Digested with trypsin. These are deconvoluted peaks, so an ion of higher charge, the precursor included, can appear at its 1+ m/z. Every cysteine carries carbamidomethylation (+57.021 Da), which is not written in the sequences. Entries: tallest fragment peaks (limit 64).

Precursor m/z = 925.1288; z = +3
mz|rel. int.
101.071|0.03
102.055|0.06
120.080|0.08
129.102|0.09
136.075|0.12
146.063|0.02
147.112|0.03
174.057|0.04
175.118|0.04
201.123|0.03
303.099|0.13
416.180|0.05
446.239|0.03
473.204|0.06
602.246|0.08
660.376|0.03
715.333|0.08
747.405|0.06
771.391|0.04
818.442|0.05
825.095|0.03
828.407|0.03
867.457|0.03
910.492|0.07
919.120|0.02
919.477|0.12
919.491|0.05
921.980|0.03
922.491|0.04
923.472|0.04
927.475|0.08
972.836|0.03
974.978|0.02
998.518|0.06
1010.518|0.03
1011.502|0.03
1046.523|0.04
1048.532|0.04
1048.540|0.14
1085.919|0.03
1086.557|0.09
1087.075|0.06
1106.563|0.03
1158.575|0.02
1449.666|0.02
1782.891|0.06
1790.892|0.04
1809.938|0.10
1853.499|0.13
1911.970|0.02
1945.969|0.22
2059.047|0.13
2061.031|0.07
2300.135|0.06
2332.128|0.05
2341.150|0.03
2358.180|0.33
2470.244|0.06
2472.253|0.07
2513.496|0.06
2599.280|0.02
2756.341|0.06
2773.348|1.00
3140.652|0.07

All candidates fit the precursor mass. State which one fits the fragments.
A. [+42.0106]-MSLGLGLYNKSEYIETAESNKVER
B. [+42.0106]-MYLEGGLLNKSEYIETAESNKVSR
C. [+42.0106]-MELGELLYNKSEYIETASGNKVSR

Select C ([+42.0106]-MELGELLYNKSEYIETASGNKVSR). b and y ions matched: 5 for A, 5 for B and 20 for C.

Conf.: 99%
Interpreted peaks: 102.055 immonium E; 136.075 immonium Y; 146.063 a1; 174.057 b1; 175.118 y1; 303.099 b2; 416.180 b3; 473.204 b4; 602.246 b5; 660.376 y6; 715.333 b6; 747.405 y7; 818.442 y8; 828.407 b7; 919.120 precursor-H2O+++; 919.491 y9; 1048.540 y10; 1086.557 y19++; 1449.666 b12; 1782.891 y16; 1945.969 y17; 2059.047 y18; 2341.150 y21-NH3; 2358.180 y21; 2599.280 b23; 2773.348 precursor